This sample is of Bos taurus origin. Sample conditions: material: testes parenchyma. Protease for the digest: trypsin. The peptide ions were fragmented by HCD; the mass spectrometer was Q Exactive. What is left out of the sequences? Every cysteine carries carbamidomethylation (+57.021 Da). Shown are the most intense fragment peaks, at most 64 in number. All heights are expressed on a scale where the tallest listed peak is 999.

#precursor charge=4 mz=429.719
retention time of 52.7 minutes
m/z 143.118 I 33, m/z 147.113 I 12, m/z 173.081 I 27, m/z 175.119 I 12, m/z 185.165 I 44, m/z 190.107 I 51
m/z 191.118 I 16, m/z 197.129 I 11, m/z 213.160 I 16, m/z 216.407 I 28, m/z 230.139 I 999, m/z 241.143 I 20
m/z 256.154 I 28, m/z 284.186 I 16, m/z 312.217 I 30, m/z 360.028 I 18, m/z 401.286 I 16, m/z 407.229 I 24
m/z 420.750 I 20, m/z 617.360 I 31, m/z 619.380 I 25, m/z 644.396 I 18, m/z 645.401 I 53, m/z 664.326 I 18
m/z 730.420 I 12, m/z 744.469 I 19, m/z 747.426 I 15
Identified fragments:
143.12	a2
175.12	y1
664.33	y11++
Match: GIAFADHGAHWQLHR
Estimated confidence: toss-up, 60%
Measured neutral mass: 1714.847 Da